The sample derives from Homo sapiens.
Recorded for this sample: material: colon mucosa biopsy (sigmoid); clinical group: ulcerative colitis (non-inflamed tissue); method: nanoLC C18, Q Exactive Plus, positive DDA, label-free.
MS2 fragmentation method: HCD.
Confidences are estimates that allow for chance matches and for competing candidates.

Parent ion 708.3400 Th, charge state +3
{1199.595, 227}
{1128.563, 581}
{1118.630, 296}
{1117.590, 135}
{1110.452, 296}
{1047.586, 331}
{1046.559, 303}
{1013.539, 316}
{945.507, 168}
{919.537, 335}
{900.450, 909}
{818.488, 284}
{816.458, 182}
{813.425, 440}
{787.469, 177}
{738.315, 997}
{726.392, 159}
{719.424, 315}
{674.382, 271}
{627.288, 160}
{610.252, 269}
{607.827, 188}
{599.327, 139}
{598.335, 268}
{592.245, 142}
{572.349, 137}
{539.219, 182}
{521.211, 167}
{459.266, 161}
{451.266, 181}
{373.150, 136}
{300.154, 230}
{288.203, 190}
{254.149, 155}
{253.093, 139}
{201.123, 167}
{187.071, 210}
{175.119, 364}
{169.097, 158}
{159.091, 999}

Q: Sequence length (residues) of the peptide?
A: 18 amino acid residues.

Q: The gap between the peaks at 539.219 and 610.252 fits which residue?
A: Gap of 71.033 observed, consistent with residue mass 71.037 for alanine (A).

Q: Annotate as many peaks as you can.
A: 175.12 y1+, 288.20 y2+, 451.27 y3+, 598.34 y4+, 726.39 y5+, 813.43 y6+, 900.45 y7+, 1013.54 y8+, 1128.56 y9+, 1199.60 y10+, 253.09 b2+, 539.22 b5+, 610.25 b6+, 738.32 b7+, 1110.45 b10+, 521.21 b5-H2O+, 592.25 b6-H2O+, 187.07 AD internal, 201.12 LS internal, 300.15 ADL internal, 373.15 WAD internal, 159.09 imm. W

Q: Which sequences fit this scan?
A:
1) HDQGTAQWADLSSQFYLR (0.99)

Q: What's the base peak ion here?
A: m/z 159.091 is labelled imm. W, which refers to the immonium ion of tryptophan.

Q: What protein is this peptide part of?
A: Ubiquitin-like modifier-activating enzyme 1 (UBA1, P22314), residues 102 to 119.

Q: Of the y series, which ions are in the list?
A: y1, y2, y3, y4, y5, y6, y7, y8, y9 and y10.

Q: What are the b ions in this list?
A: b2, b5, b6, b7 and b10.